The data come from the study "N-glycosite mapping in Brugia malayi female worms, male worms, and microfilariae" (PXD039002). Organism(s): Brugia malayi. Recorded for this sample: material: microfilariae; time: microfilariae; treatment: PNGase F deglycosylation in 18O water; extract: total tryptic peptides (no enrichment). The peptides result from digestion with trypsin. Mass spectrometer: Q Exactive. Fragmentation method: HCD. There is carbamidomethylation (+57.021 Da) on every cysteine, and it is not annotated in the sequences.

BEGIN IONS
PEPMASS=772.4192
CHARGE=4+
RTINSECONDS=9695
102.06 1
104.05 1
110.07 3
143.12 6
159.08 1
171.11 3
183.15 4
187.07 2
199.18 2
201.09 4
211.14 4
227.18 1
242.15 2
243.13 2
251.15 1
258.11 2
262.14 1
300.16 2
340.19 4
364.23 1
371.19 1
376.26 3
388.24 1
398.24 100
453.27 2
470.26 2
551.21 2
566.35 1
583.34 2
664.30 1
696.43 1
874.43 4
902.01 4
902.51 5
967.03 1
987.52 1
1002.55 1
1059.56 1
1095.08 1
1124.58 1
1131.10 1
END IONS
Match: GLAEVIIMAADAEPLEIILHLPLLCEDK
Confidence in the match: 0.99
Modifications: only the fixed ones
Elemental formula: C139H232N32O42S2
Explained intensity: 31%
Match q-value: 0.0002
Protein match: Bm14055, isoform a (Bm14055, A0A1P6BMC5)
Residues: 50-77
Measured neutral mass: 3085.648 Da
Order taken from the database: G1-L2, M8-A9, D11-E13, P14-L19, P22-L23, C25-E26, D27-K28
Fragment assignments: 143.12 a2 | 902.51 y15(2+) iso1 | 902.01 y15(2+) | 340.19 int EPL | 874.43 y7 | 171.11 b2 | 110.07 H immonium | 453.27 int PLEI | 300.16 int AEV | 242.15 b3 | 258.11 int AAD | 470.26 b5 | 551.21 y4 | 583.34 b6 | 371.19 b4 | 262.14 y2 | 104.05 M immonium | 364.23 int ILH | 696.43 b7 | 102.06 E immonium | 1059.56 y18(2+) | 987.52 y8 | 566.35 int PLEII | 1124.58 y9 | 1095.08 y19(2+) | 664.30 y5